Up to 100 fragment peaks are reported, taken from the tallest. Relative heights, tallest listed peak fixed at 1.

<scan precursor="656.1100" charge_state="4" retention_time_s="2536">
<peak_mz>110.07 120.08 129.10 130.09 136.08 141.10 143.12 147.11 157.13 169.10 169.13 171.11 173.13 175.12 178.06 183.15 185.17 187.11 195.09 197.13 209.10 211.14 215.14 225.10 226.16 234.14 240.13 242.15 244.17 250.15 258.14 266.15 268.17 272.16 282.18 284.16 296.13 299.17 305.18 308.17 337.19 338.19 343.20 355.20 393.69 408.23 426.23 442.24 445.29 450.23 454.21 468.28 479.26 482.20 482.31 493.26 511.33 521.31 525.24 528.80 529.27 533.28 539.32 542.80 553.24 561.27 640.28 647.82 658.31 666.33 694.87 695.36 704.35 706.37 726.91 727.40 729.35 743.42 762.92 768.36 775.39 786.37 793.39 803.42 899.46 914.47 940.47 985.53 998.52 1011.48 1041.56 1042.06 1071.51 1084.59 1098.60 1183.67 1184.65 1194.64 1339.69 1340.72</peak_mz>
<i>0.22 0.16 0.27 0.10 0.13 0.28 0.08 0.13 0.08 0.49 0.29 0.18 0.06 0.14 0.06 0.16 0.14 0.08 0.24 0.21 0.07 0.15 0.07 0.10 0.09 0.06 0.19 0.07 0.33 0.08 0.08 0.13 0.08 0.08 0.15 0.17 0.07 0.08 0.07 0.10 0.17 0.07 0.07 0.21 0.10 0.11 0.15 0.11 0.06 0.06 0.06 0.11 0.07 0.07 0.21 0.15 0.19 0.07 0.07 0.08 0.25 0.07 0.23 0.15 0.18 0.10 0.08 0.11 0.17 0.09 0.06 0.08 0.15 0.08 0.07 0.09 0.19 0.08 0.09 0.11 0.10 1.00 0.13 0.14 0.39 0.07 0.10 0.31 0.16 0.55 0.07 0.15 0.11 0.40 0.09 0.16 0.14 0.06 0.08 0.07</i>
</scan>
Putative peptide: APVSALPLAPNHLGGGAVVLGAESHASK at M+1 (weak) / APVSALPLAPN[Deamidated]HLGGGAVVLGAESHASK (weak)
A deamidated peptide is hard to tell from a heavier isotope of the unmodified one.
Organism: Homo sapiens
Precursor neutral mass: 2620.411 Da (M+1 peak)
What each peak is for the first candidate: 786.37 (y8), 169.10 (b2), 899.46 (y9), 141.10 (a2), 129.10 (y1-H2O), 529.27 (y5), 539.32 (b6), 110.07 (Imm-H), 355.20 (b4), 240.13 (int(VSA-H2O)), 511.33 (a6), 729.35 (y7), 658.31 (y6), 337.19 (b4-H2O), 284.16 (int(PVS)), 998.52 (y10), 282.18 (int(ALP)), 426.23 (b5), 1042.06 (y22^2 iso1), 147.11 (y1), 266.15 (int(PVS-H2O)), 442.24 (y4), 768.36 (y8-H2O), 408.23 (b5-H2O), 468.28 (int(PVSAL)), 130.09 (y1-NH3), 308.17 (int(HLG)), 393.69 (y8^2), 268.17 (b3), 250.15 (b3-H2O), 258.14 (int(VSA)), 272.16 (int(SAL)), 1339.69 (y15), 305.18 (y3), 242.15 (int(LGA)), 726.91 (b16^2), 521.31 (b6-H2O), 1041.56 (y22^2), 296.13 (int(SHA)), 450.23 (y9^2), 234.14 (y2)

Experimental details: Sample origin: Homo sapiens. The peptides result from digestion with trypsin. Frag. method: HCD.